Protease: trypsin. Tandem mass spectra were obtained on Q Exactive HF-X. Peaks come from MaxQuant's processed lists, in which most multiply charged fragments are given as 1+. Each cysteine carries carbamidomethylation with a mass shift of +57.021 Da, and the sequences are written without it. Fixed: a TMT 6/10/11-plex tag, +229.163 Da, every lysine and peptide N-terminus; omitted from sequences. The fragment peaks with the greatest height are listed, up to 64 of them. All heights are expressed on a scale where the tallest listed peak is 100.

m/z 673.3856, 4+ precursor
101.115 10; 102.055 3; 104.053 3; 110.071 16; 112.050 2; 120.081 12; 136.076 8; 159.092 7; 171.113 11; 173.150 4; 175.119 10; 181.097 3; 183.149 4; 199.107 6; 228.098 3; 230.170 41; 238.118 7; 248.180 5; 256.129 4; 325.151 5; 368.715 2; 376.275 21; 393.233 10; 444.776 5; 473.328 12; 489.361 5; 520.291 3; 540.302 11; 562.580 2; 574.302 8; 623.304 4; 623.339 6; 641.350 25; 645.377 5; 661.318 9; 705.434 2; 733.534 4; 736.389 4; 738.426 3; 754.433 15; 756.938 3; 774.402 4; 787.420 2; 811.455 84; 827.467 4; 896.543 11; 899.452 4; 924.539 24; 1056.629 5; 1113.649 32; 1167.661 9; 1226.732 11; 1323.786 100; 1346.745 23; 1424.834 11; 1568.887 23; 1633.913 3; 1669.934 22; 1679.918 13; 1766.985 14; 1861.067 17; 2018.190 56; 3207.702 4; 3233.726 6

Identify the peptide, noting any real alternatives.
YFTLGLPTGSTPLGCYKK [0.99]

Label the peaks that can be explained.
1323.786 -> y7+, 811.455 -> b5+, 230.170 -> whole tag, 1113.649 -> y5+, 641.350 -> b3+, 924.539 -> b6+, 1568.887 -> y10+, 1669.934 -> y11+, 376.275 -> y1+, 754.433 -> b4+, 1766.985 -> y12+, 120.081 -> imm(F), 540.302 -> b2+, 896.543 -> a6+, 1424.834 -> y8+, 171.113 -> internal LG, 1226.732 -> y6+, 393.233 -> b1+, 136.076 -> imm(Y), 238.118 -> internal PTG-H2O, 199.107 -> internal PT, 623.339 -> b3-H2O+, 1056.629 -> y4+, 733.534 -> y2+, 256.129 -> internal PTG, 181.097 -> internal PT-H2O